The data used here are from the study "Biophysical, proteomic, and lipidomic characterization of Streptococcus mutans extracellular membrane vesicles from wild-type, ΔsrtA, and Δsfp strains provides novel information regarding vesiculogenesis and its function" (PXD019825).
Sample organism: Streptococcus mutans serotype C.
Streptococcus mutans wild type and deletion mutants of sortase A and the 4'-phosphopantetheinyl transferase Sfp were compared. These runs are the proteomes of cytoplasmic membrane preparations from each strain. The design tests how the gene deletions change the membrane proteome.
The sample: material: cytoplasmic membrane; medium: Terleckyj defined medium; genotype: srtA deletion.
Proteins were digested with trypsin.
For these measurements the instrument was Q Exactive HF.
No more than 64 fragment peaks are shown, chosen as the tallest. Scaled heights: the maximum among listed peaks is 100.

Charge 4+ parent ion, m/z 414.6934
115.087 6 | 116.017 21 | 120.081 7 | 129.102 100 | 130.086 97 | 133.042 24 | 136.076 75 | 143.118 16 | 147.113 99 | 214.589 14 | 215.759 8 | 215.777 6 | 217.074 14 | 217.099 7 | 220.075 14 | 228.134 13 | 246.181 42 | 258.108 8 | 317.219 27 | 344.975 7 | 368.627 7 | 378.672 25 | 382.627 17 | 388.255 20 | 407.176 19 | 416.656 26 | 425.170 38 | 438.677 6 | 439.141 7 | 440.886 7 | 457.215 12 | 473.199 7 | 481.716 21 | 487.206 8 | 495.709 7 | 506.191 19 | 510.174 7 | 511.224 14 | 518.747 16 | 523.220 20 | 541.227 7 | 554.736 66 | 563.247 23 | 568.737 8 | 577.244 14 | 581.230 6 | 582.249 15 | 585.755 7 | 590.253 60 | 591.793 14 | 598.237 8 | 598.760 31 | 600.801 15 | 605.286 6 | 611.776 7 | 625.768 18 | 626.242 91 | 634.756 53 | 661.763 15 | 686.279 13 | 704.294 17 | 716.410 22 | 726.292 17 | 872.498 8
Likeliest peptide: C(+57.02)SAHAAQILYDAAVK plus a calcium ion in place of two protons (+37.947 Da), site not determined (0.90)
Annotated peaks:
- y1-H2O, 129.102
- y1, 147.113
- y1-NH3, 130.086
- b11-NH3++, 626.242
- imm. Y, 136.076
- b11++, 634.756
- y2, 246.181
- y3, 317.219
- a1, 133.042
- y5-H2O, 523.220
- y4, 388.255
- y6, 704.294
- b7, 726.292
- y11++, 600.801
- b12-NH3++, 661.763
- a2, 220.075
- y11-H2O++, 591.793
- y6-H2O, 686.279
- b6, 598.237
- y5, 541.227